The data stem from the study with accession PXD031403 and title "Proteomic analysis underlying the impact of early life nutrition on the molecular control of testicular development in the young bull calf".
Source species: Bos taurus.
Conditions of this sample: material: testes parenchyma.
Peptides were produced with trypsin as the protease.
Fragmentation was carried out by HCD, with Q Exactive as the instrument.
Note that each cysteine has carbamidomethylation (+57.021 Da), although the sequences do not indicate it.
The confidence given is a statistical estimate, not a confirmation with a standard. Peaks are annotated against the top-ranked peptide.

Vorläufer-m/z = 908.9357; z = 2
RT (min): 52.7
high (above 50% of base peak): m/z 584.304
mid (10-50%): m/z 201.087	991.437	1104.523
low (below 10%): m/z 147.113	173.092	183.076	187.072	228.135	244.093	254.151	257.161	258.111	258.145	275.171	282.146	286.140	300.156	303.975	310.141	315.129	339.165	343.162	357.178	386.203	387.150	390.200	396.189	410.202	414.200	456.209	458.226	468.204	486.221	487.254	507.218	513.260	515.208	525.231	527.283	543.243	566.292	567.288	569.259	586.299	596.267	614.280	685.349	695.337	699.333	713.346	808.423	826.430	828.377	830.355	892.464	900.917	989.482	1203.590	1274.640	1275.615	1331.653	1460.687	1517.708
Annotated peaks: y1+ (147.113) | y2+ (275.171) | y3+ (390.200) | y4+ (487.254) | y5+ (584.304) | y6+ (699.333) | y7+ (828.377) | y8+ (991.437) | y9+ (1104.523) | y10+ (1203.590) | y11+ (1274.640) | y12+ (1331.653) | y13+ (1460.687) | y14+ (1517.708) | b2+ (201.087) | b3+ (300.156) | b4+ (357.178) | b5+ (486.221) | b6+ (543.243) | b7+ (614.280) | b8+ (713.346) | b9+ (826.430) | y2-H2O+ (257.161) | y2-NH3+ (258.145) | y5-H2O+ (566.292) | b2-H2O+ (183.076) | b3-H2O+ (282.146) | b4-H2O+ (339.165) | b5-H2O+ (468.204) | b6-H2O+ (525.231) | b7-H2O+ (596.267) | b8-H2O+ (695.337) | b9-H2O+ (808.423) | a2+ (173.092) | a5+ (458.226) | a8+ (685.349) | int(GE) (187.072) | int(AVG) (228.135) | int(DQ) (244.093) | int(EGA) (258.111) | int(VGE) (286.140) | int(DPP) (310.141) | int(GEGA) (315.129) | int(VGEG) (343.162)
Best hit: EAVGEGAVLYEDPPDQK (very high, 99%)
Modified residues: none
Calculated mass: 1815.8527 Da
Error: +2.3 ppm
Intensity explained: 87%
Backbone bonds with an ion: 15 of 16
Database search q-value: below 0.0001
Species: Bos taurus
Order taken from the database: E1-A2